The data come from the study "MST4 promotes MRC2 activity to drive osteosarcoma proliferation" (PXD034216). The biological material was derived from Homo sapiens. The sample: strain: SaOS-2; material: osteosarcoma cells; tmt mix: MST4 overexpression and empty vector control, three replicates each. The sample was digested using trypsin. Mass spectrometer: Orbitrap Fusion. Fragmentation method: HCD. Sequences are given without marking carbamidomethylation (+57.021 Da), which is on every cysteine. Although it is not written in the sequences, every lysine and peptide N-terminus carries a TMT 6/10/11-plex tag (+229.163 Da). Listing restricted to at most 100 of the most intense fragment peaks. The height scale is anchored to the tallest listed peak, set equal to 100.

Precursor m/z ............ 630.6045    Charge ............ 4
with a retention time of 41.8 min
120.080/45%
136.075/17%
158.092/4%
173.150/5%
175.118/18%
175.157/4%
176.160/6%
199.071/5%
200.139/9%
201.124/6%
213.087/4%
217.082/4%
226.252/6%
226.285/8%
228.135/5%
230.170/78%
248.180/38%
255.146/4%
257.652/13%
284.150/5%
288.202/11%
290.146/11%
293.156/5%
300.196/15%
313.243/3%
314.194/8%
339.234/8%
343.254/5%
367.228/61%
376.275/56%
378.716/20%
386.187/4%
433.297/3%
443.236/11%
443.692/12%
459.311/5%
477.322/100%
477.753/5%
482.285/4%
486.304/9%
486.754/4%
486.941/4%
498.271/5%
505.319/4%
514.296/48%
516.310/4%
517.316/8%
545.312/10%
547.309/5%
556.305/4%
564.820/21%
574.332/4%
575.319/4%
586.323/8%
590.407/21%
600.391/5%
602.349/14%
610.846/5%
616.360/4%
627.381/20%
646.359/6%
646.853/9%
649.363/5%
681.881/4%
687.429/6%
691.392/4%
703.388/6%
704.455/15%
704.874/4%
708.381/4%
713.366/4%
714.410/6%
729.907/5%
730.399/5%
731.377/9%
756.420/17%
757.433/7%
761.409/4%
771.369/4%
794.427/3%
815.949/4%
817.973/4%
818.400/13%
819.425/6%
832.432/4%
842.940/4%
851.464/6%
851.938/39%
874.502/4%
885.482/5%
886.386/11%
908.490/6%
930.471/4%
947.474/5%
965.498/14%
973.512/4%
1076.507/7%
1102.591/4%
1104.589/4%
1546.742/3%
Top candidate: HFLEESEKEDLNITK (confidence 99%)
Mods: only the fixed ones
Intensity explained: 59%
Bond coverage: 13 of 14
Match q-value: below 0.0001
Protein: Metalloendopeptidase OMA1, mitochondrial (OMA1, Q96E52)
Species: Homo sapiens
Order not fixed by the main ion series: E7-K8
Peak identities: 477.322 y2, 230.170 intact tag, 367.228 b1, 376.275 y1, 514.296 b2, 120.080 imm F, 851.938 b10^2+, 590.407 y3, 627.381 b3, 378.716 b4^2+, 756.420 b4, 704.455 y4, 965.498 b12^2+, 257.652 b2^2+, 443.236 b5^2+, 200.139 internal-LN-CO, 731.377 internal-EKED, 486.304 a2, 339.234 a1, 314.194 b3^2+, 687.429 y4-NH3, 908.490 b11^2+, 477.753 b6-H2O^2+, 199.071 internal-ES-H2O, 729.907 b8^2+, 459.311 y2-H2O, 228.135 internal-LN, 486.754 b6^2+, 817.973 y10^2+, 217.082 internal-ES, 842.940 b10-H2O^2+, 486.941 b8^3+, 794.427 b9^2+